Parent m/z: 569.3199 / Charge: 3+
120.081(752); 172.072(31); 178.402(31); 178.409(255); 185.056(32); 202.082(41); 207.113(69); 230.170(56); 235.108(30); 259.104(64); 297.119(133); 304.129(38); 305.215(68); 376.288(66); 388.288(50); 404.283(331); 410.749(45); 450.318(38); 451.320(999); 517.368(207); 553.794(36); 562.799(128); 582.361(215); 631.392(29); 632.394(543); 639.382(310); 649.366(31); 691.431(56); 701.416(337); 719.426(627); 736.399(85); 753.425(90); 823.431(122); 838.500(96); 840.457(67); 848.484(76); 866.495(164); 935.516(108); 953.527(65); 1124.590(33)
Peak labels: 120.081 -> imm F, 172.072 -> int(NG), 202.082 -> int(SN), 207.113 -> int(SF-CO), 235.108 -> int(SF), 259.104 -> int(SNG), 305.215 -> tag ion, 376.288 -> a1, 404.283 -> b1, 451.320 -> y1, 517.368 -> b2, 582.361 -> y2, 632.394 -> b3, 639.382 -> y3, 691.431 -> a4, 701.416 -> b4-H2O, 719.426 -> b4, 736.399 -> y4-NH3, 753.425 -> y4, 823.431 -> y5-NH3, 838.500 -> a5, 840.457 -> y5, 848.484 -> b5-H2O, 866.495 -> b5, 935.516 -> b6-H2O, 953.527 -> b6, 1124.590 -> b8
Sequence: (+304.21)-VLDSFSNGMK(+304.21) - 0.99
Mods: a TMTpro tag on the N-terminus and a TMTpro tag on K10 | Formula: C63[13C]14H126N14[15N]4O22S | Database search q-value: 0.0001 | Protein match: Hemoglobin subunit beta (HBB, P02070) | Residues: 66-75 | Order not fixed by the main ion series: none

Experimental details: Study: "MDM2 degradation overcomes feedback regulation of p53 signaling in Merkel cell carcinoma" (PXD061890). The sample was obtained from Homo sapiens. Protease: trypsin. The spectra come from Orbitrap Fusion Lumos, and fragmentation was by HCD.